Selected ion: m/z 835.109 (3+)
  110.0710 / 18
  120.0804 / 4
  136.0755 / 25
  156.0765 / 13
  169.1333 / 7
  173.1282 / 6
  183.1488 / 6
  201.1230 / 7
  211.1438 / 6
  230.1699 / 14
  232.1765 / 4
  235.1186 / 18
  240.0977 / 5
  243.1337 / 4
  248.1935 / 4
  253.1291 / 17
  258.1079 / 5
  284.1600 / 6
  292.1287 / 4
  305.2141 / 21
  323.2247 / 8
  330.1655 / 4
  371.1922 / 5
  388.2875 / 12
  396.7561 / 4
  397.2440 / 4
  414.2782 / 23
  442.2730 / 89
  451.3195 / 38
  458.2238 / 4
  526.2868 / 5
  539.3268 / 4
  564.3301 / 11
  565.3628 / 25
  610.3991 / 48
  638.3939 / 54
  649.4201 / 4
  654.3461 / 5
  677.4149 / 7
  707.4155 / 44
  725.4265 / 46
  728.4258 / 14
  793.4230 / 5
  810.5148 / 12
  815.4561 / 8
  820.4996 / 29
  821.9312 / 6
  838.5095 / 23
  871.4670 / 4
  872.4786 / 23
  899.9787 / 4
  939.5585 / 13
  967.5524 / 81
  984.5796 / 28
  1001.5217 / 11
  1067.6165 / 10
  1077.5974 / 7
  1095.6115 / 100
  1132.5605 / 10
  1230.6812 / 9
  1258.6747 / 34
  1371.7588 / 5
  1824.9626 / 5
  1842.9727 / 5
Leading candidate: [TMTpro]-HPVSLEQYLMEGSYNK[TMTpro]
P(correct): 99%
Modified residues: a TMTpro tag on the N-terminus and a TMTpro tag on K16 | Backbone bonds with an ion: 15 of 15 | From protein: 26S proteasome non-ATPase regulatory subunit 8 (Psmd8, Q9CX56) | Protein positions: 231-246 | Observed mass: 2502.305 Da | Order taken from the database: none
Annotated peaks:
  451.32 y1
  565.36 y2
  728.43 y3
  815.46 y4
  872.48 y5
  1001.52 y6
  1132.56 y7
  442.27 b1
  539.33 b2
  638.39 b3
  725.43 b4
  838.51 b5
  967.55 b6
  1095.61 b7
  1258.67 b8
  1371.76 b9
  707.42 b4-18
  820.50 b5-18
  1077.60 b7-18
  414.28 a1
  610.40 a3
  810.51 a5
  939.56 a6
  1067.62 a7
  1230.68 a8
  173.13 int(SL-28)
  201.12 int(SL)
  240.10 int(EQ-18)
  243.13 int(LE)
  258.11 int(EQ)
  284.16 int(PVS)
  292.13 int(QY)
  330.17 int(SLE)
  371.19 int(LEQ)
  397.24 int(PVSL)
  458.22 int(SLEQ)
  526.29 int(PVSLE)
  654.35 int(PVSLEQ)
  110.07 immonium H
  136.08 immonium Y
  305.21 intact tag

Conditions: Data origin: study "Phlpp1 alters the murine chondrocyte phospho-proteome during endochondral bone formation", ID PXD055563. The sample under study is from Mus musculus. Experimental condition: material: chondrocytes; extract: total protein (unenriched); fraction: 07. Digestion of the proteins employed trypsin. The measurements were made on Orbitrap Fusion Lumos.